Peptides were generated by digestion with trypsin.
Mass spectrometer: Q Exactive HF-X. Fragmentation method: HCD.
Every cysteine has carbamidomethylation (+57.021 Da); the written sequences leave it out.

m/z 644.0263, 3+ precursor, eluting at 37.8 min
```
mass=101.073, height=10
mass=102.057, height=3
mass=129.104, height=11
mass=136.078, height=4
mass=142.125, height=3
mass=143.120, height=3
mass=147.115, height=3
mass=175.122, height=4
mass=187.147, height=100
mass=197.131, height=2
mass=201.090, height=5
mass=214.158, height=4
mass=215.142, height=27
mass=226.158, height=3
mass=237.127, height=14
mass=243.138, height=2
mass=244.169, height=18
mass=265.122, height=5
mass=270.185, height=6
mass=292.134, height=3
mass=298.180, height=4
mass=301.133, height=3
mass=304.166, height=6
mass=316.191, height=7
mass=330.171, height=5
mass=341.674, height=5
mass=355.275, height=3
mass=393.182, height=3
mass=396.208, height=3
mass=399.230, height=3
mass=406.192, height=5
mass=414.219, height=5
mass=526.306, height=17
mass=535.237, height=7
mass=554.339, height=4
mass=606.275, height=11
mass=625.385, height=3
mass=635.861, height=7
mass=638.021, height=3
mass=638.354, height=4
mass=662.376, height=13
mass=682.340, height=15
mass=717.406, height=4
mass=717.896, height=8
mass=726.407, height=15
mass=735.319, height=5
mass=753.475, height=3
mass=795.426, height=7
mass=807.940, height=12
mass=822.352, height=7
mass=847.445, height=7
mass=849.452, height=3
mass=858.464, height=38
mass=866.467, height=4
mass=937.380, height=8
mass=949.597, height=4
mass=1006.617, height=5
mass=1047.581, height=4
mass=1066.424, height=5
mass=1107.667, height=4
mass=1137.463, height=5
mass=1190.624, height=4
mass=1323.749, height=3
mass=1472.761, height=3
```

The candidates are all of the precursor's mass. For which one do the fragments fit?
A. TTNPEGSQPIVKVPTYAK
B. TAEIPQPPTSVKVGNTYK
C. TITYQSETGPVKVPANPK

TITYQSETGPVKVPANPK, candidate C. Matched b and y ions per candidate: 1 for A, 1 for B and 15 for C.

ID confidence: almost certain
Fragment ions:
101.073,imm. Q
102.057,imm. E
129.104,y1-H2O
136.078,imm. Y
147.115,y1
187.147,a2
197.131,b2-H2O
215.142,b2
226.158,y2-H2O
237.127,internal TY-CO
244.169,y2
265.122,internal TY
292.134,internal YQ
298.180,b3-H2O
316.191,b3
393.182,internal TYQ
526.306,y5
554.339,y11++
638.021,precursor-H2O+++
638.354,precursor-NH3+++
662.376,y13++
717.406,y14-H2O++
717.896,y14-NH3++
726.407,y14++
753.475,y7
807.940,y15++
849.452,y16-H2O++
858.464,y16++
949.597,y9
1006.617,y10
1107.667,y11
1323.749,y13
Probably co-isolated: HYLPNGLAEDSEAECAR, 3+, precursor 644.63. Ions: y1 175.122, b2 301.133, y3 406.192, b3 414.219, y4 535.237, y5 606.275, b6 682.340, y6 735.319, b7 795.426, y7 822.352, b8 866.467, y8 937.380, y9 1066.424, y10 1137.463